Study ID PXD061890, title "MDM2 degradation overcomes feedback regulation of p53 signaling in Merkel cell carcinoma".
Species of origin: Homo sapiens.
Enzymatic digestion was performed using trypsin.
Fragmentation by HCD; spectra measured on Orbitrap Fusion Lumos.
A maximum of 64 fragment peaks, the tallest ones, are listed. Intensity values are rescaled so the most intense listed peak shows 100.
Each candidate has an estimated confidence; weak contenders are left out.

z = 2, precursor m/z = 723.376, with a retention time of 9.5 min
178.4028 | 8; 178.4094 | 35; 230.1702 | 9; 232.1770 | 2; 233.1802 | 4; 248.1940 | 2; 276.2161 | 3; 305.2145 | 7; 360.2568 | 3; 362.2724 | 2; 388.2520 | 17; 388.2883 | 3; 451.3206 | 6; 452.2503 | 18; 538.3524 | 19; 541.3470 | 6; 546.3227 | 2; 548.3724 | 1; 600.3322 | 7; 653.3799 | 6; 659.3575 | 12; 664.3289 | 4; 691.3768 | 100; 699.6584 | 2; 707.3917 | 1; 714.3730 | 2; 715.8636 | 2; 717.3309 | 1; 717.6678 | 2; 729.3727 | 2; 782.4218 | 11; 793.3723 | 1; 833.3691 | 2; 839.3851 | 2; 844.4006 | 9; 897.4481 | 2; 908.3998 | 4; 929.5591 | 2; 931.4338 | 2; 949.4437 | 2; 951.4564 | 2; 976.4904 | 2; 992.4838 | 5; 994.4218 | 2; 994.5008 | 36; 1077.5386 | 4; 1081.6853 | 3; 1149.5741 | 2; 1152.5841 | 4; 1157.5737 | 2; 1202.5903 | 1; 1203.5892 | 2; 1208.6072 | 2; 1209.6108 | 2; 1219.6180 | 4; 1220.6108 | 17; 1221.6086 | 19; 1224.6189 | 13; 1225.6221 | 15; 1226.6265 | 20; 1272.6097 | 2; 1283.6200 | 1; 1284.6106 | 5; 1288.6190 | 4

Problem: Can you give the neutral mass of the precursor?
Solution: By the relation M = (m/z − 1.00728) × 2, M is 1444.737 Da.

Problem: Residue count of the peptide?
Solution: Number of residues: 7.

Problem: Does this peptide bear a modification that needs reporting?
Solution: Yes, specifically a TMTpro tag on the N-terminus, oxidation on M1 and a TMTpro tag on K7.

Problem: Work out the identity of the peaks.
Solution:
mz,ion
451.3206,y1 +K(tmtpro)
538.3524,y2 +S
653.3799,y3 +D
782.4218,y4 +E
897.4481,y5 +D
994.5008,y6 +P
452.2503,b1 +(tmtpro)-M(ox)
664.3289,b3 +PD
793.3723,b4 +E
908.3998,b5 +D
976.4904,y6-H2O
600.3322,b3-CH4SO
729.3727,b4-CH4SO
844.4006,b5-CH4SO
931.4338,b6-CH4SO
691.3768,prec-CH4SO++
714.3730,prec-H2O++
305.2145,tag ion

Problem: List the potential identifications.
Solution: (tmtpro)-M(ox)PDEDSK(tmtpro), 0.99

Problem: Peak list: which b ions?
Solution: b1, b3, b4 and b5.